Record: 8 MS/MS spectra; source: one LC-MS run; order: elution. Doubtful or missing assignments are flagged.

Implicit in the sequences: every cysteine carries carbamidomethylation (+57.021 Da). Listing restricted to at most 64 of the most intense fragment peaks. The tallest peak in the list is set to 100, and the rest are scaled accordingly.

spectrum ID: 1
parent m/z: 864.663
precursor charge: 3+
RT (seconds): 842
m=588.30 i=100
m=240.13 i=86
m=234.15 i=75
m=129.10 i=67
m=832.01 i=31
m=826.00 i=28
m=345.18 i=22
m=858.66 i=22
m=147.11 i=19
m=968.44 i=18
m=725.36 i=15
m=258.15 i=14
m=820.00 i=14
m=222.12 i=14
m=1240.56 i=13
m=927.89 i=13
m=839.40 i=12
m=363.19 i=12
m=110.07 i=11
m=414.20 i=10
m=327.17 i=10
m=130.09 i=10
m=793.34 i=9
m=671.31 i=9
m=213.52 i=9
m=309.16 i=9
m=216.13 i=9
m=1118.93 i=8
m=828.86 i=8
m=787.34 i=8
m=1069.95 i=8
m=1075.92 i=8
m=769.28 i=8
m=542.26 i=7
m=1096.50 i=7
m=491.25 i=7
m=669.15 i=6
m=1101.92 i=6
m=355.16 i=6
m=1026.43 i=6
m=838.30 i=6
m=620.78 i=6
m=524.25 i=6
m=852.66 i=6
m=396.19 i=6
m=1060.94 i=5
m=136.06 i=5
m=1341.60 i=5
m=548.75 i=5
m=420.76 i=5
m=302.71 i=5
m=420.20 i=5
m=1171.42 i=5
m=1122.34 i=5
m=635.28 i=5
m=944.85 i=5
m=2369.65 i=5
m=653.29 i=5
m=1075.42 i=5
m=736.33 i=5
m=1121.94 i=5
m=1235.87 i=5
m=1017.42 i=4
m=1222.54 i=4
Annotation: 147.11 = y(1) +K | 234.15 = y(2) +S | 363.19 = y(3) +E | 491.25 = y(4) +Q | 588.30 = y(5) +P | 725.36 = y(6) +H | 839.40 = y(7) +N | 420.20 = y(7) 2+ | 968.44 = y(8) +E | 1096.50 = y(9) +Q | 548.75 = y(9) 2+ | 1240.56 = y(11) +GS | 620.78 = y(11) 2+ | 1341.60 = y(12) +T | 671.31 = y(12) 2+ | 828.86 = y(15) 2+ +GEE | 258.15 = b(2) +EK | 345.18 = b(3) +S | 769.28 = b(6) +S(+79.97)QE | 1122.34 = b(9) +S(+79.97)GE | 129.10 = y(1)-H2O | 130.09 = y(1)-NH3 | 216.13 = y(2)-H2O | 1222.54 = y(11)-H2O | 927.89 = y(17)-H3PO4 2+ | 1075.42 = y(19)-H3PO4 2+ | 1118.93 = y(20)-H3PO4 2+ | 240.13 = b(2)-H2O | 327.17 = b(3)-H2O | 414.20 = b(4)-H3PO4 | 542.26 = b(5)-H3PO4 | 838.30 = b(7)-H3PO4 | 1171.42 = b(20)-NH3 2+ | 832.01 = precursor-H3PO4 3+ | 858.66 = precursor-H2O 3+ | 355.16 = int. PQE | 110.07 = Imm-H | 1075.92 = y(19)-H3PO4 2+ isotope
Peptide candidates: {"EKSS(+79.97)QES(+79.97)GEETGSQENHPQESK": "85%", "EKS(+79.97)SQES(+79.97)GEETGSQENHPQESK": "10%"}

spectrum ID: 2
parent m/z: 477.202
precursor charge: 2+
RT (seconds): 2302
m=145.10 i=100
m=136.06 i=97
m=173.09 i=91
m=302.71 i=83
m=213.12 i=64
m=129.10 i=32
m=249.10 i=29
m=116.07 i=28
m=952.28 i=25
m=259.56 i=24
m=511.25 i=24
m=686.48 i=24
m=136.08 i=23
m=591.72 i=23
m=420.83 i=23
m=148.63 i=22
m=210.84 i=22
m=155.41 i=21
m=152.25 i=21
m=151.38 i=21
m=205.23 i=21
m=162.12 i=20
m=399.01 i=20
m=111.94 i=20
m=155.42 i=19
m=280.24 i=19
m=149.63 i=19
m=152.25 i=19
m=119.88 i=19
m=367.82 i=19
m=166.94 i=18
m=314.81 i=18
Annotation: 116.07 = y(1) +P | 213.12 = y(2) +P | 173.09 = b(2) +TA | 511.25 = y(6)-H3PO4 | 145.10 = a(2)
Peptide candidates: {"TATAGTAS(+79.97)PP": "80%", "TATAGT(+79.97)ASPP": "5%"}

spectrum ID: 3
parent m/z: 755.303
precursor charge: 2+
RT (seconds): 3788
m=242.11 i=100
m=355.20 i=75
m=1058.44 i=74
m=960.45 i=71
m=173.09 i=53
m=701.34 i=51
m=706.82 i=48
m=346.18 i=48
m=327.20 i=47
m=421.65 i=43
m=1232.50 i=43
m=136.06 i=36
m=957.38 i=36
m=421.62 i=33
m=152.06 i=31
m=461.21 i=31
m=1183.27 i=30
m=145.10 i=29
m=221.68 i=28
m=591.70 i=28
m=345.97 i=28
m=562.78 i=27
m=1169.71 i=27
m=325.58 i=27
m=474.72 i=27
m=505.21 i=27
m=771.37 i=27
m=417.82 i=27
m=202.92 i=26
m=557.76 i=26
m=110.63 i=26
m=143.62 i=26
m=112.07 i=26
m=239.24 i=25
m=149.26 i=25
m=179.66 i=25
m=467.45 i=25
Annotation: 346.18 = y(3) +GNR | 461.21 = y(4) +D | 173.09 = b(2) +TA | 771.37 = y(8)-H3PO4 | 242.11 = b(3)-H3PO4 | 355.20 = b(4)-H3PO4 | 145.10 = a(2)
Peptide candidates: {"TAS(+79.97)LTSAAS(+79.97)VDGNR": "45%", "TASLTS(+79.97)AAS(+79.97)VDGNR": "20%", "TASLT(+79.97)SAAS(+79.97)VDGNR": "20%"}

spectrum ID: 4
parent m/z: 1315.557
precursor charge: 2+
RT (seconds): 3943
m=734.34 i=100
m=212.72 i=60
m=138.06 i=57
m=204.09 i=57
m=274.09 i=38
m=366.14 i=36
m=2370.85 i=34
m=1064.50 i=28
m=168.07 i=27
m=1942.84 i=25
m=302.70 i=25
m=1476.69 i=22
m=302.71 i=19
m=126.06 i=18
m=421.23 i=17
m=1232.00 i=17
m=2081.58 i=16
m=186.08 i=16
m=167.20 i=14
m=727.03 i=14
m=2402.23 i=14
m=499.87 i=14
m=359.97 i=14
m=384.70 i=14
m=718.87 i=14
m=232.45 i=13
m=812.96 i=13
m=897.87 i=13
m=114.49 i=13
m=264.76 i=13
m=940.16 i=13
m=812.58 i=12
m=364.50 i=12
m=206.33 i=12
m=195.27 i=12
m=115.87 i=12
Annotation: 734.34 = y(8) | 1064.50 = y(12) | 1476.69 = y(16) | 1942.84 = y(20)
Peptide candidates: {"SPSEESAPTTS(+79.97)PESVSGSVPSSGSSGR": "30%", "S(+79.97)PSEESAPTTSPESVSGSVPSSGSSGR": "20%"}

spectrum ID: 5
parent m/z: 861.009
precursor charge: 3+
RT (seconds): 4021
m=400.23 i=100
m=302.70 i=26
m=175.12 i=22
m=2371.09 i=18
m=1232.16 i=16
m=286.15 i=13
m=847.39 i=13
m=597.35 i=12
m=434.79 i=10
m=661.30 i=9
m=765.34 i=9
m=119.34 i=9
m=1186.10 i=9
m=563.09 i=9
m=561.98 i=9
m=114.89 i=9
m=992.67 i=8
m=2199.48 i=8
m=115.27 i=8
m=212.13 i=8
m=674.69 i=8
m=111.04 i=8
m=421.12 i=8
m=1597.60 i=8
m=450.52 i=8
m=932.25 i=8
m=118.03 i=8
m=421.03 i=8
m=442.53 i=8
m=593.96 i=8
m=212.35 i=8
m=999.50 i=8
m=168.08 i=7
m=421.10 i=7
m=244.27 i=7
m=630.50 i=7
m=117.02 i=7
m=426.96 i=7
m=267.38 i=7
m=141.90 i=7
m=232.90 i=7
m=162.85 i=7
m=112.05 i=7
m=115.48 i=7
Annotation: 175.12 = y(1) +R | 400.23 = y(3) +PQ | 286.15 = b(2) +RE | 661.30 = b(5) +PYD | 847.39 = b(7) +SV
Peptide candidates: {"REPYDSVEES(+79.97)SESENS(+79.97)PVPQR": "25%", "REPYDSVEESS(+79.97)ESENS(+79.97)PVPQR": "20%", "REPYDSVEESSES(+79.97)ENS(+79.97)PVPQR": "20%", "REPYDSVEES(+79.97)SES(+79.97)ENSPVPQR": "10%"}

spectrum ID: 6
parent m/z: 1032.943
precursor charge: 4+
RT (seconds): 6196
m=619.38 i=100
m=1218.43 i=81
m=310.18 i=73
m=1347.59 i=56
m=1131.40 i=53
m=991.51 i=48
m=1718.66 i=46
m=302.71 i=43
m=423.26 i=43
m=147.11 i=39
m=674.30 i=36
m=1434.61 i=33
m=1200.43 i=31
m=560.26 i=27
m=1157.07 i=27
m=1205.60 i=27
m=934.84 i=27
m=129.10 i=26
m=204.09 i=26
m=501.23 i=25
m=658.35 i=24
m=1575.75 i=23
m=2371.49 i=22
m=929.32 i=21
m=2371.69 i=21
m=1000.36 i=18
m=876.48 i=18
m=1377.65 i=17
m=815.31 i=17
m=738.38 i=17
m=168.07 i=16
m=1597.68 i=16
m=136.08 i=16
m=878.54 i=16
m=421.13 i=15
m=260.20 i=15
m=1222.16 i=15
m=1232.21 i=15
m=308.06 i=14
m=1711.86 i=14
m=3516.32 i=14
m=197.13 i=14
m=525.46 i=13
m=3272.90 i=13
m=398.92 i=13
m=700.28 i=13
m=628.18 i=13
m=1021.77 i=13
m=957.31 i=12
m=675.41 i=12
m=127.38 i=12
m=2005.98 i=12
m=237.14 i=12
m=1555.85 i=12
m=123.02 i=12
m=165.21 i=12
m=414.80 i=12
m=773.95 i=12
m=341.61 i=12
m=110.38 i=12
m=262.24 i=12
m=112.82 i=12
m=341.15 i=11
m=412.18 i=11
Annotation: 147.11 = y(1) +K | 310.18 = y(2) +Y | 423.26 = y(3) +I | 619.38 = y(5) +PV | 876.48 = y(7) +EQ | 991.51 = y(8) +D | 1205.60 = y(10) +DV | 1377.65 = y(12) +GD | 1575.75 = y(14) +PT | 929.32 = b(8) | 1000.36 = b(9) +A | 1131.40 = b(10) +M | 1218.43 = b(11) +S | 1718.66 = b(17) | 129.10 = y(1)-H2O | 1157.07 = y(22)-H3PO4 2+ | 1200.43 = b(11)-H2O | 815.31 = b(16)-H2O 2+ | 197.13 = int. PV | 501.23 = int. PSSSAA | 136.08 = Imm-Y
Peptide candidates: {"ICDGHGCEAMSPSSSAAPVSSGLQS(+79.97)PTGDDVDEQPVIYK": "55%", "ICDGHGCEAMSPSSSAAPVS(+79.97)SGLQSPTGDDVDEQPVIYK": "15%", "ICDGHGCEAMSPSSSAAPVSS(+79.97)GLQSPTGDDVDEQPVIYK": "15%"}

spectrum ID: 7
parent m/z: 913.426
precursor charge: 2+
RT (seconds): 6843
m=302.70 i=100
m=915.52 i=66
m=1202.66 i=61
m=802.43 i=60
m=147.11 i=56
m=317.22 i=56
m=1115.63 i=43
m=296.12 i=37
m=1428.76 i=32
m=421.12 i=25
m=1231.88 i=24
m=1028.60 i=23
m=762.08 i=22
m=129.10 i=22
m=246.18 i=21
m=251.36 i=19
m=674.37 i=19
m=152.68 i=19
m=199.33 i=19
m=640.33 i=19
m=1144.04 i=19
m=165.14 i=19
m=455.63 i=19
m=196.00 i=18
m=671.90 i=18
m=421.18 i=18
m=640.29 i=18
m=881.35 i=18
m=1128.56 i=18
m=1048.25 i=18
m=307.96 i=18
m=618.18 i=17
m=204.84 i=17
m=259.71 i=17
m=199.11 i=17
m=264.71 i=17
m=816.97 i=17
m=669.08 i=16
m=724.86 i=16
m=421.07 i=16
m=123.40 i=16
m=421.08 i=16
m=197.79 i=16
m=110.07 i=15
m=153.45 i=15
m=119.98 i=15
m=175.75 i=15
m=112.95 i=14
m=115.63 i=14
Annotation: 147.11 = y(1) +K | 246.18 = y(2) +V | 317.22 = y(3) +A | 674.37 = y(6) +DEI | 802.43 = y(7) +Q | 915.52 = y(8) +I | 1028.60 = y(9) +L | 1115.63 = y(10) +S | 1202.66 = y(11) +S | 1428.76 = y(13) +PE | 129.10 = y(1)-H2O
Peptide candidates: {"ETS(+79.97)PESSLIQDEIAVK": "75%", "ET(+79.97)SPESSLIQDEIAVK": "20%"}

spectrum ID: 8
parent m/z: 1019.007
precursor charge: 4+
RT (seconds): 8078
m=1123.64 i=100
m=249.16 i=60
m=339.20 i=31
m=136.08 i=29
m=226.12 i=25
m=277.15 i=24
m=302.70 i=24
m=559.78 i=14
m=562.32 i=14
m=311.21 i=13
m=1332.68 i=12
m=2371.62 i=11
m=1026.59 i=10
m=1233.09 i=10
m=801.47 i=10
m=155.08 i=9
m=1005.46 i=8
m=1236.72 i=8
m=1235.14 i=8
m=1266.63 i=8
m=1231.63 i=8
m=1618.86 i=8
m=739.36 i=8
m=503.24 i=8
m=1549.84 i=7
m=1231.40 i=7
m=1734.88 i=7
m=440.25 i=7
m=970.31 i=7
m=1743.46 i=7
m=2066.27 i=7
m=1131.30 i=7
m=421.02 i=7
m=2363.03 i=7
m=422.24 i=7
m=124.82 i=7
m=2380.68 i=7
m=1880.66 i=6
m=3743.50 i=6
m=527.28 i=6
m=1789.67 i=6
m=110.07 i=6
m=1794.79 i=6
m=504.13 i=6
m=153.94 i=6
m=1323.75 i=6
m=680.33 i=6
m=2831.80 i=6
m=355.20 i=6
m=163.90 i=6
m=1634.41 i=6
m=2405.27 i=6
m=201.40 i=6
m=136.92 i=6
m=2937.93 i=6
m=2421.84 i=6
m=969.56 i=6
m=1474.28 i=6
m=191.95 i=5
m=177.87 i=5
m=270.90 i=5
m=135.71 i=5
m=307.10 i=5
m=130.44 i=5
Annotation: 801.47 = y(7) | 969.56 = y(9) +PA | 1026.59 = y(10) +G | 1123.64 = y(11) +P | 562.32 = y(11) 2+ | 1236.72 = y(12) +L | 1323.75 = y(13) +S | 1549.84 = y(15) +PE | 1233.09 = y(23) 2+ | 277.15 = b(2) +YL | 1618.86 = y(16)-H3PO4 | 249.16 = a(2) | 155.08 = int. PG | 226.12 = int. PGA | 339.20 = int. LPGA | 355.20 = int. SLPG | 440.25 = int. PGAIT | 527.28 = int. PGAITS | 110.07 = Imm-H | 136.08 = Imm-Y
Peptide candidates: {"YLPGAITSPDEHILTPDSSFSKS(+79.97)PESLPGPALEDIAIK": "55%", "YLPGAITSPDEHILTPDSS(+79.97)FSKSPESLPGPALEDIAIK": "10%", "YLPGAITSPDEHILTPDS(+79.97)SFSKSPESLPGPALEDIAIK": "5%", "YLPGAITSPDEHILTPDSSFS(+79.97)KSPESLPGPALEDIAIK": "5%"}

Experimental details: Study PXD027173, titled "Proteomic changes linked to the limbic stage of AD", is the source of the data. The sample material stems from Homo sapiens. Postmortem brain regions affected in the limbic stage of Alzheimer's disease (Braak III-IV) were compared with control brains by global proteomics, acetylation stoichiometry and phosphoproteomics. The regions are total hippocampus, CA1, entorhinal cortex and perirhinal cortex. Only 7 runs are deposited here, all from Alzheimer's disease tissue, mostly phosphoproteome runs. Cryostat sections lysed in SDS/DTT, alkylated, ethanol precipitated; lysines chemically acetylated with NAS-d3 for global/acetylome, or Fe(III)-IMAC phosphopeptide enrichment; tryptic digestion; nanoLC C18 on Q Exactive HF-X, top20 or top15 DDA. Sample conditions: material: brain tissue, CA1 field of hippocampus; clinical group: Alzheimer's disease (Braak stage III-IV); extract: Fe(III)-IMAC phosphopeptide enrichment. Digestion: trypsin. The fragments were produced by HCD.